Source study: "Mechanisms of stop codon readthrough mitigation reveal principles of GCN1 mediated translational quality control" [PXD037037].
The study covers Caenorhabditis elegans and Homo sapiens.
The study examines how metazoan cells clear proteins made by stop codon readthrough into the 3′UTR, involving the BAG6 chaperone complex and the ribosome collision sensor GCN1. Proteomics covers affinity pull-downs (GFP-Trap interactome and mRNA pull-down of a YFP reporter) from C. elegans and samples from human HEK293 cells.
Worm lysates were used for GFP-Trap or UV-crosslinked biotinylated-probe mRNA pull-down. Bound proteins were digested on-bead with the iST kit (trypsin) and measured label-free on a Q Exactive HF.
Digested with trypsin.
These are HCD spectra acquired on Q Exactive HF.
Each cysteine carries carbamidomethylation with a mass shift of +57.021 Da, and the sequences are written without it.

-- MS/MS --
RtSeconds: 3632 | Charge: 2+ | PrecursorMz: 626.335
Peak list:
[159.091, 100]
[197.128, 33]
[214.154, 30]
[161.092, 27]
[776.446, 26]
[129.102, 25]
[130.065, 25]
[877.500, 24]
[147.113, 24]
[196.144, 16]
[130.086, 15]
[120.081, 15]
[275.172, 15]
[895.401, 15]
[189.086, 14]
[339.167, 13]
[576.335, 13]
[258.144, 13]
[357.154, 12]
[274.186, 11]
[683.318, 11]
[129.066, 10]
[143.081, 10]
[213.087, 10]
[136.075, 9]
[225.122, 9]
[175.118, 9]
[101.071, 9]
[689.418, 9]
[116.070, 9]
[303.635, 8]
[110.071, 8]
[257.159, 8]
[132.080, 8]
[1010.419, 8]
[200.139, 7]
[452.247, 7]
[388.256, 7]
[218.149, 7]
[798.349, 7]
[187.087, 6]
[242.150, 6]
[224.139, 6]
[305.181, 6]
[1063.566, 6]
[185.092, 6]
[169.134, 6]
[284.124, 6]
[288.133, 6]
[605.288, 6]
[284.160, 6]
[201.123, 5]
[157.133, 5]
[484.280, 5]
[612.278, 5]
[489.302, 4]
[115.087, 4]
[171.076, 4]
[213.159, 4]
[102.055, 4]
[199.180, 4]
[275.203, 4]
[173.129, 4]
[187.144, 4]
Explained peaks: 159.091 = Imm-W; 214.154 = internal IQ-CO; 161.092 = a2; 776.446 = y7; 129.102 = y1-H2O; 877.500 = y8; 147.113 = y1; 130.086 = y1-NH3; 275.172 = y2; 189.086 = b2; 576.335 = y5; 258.144 = y2-NH3; 357.154 = b3-H2O; 101.071 = Imm-Q; 689.418 = y6; 257.159 = y2-H2O; 388.256 = y3; 242.150 = internal IQ; 1063.566 = y9; 288.133 = internal WT; 201.123 = internal SL; 489.302 = y4; 171.076 = b2-H2O; 173.129 = internal SL-CO
ID: TSWTSLSTIQK
ID confidence: 90%
Explained intensity: 54%
Order taken from the database: T1-S2